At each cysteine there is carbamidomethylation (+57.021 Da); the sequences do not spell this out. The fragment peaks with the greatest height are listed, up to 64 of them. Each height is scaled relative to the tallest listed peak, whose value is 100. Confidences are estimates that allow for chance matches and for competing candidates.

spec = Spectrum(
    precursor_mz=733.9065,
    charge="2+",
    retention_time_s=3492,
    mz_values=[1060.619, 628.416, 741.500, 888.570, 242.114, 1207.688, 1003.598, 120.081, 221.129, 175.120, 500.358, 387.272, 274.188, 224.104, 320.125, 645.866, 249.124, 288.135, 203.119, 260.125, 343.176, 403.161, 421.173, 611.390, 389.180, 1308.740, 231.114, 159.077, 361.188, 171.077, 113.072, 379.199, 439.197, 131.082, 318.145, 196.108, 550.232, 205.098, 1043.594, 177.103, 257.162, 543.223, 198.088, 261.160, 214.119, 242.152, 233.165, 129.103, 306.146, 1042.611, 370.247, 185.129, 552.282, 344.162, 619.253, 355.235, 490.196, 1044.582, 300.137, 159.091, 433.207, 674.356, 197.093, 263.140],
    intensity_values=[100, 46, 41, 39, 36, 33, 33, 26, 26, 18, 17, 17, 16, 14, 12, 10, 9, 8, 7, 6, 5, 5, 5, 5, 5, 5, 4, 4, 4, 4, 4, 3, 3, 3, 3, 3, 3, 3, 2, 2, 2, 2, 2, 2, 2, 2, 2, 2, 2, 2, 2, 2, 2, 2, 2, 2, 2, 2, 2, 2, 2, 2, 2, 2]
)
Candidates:
* ASTFGDFIQLLVR (confidence 99%)
Formula: C68H107N17O19
Calculated mass: 1465.7929 Da
Precursor error: +3.8 ppm
Share of listed intensity explained: 86%
Bonds covered: 11 of 12
Organism: Homo sapiens
Order taken from the database: A1-S2
Fragment matches: 120.081 immonium F, 131.082 a2, 159.077 b2, 175.120 y1, 177.103 int FG-CO, 205.098 int FG, 221.129 int TF-CO, 231.114 int TF-H2O, 233.165 int FI-CO, 242.114 b3-H2O, 242.152 int IQ, 249.124 int TF, 257.162 y2-NH3, 260.125 b3, 261.160 int FI, 274.188 y2, 288.135 int TFG-H2O, 306.146 int TFG, 320.125 int FGD, 355.235 int IQL, 370.247 y3-NH3, 387.272 y3, 389.180 b4-H2O, 421.173 int TFGD, 433.207 int GDFI, 500.358 y4, 611.390 y5-NH3, 628.416 y5, 645.866 y11-H2O 2+, 741.500 y6, 888.570 y7, 1003.598 y8, 1042.611 y9-H2O, 1043.594 y9-NH3, 1060.619 y9, 1207.688 y10, 1308.740 y11

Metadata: The sample analysed here came from Homo sapiens. Fragmentation mode: HCD.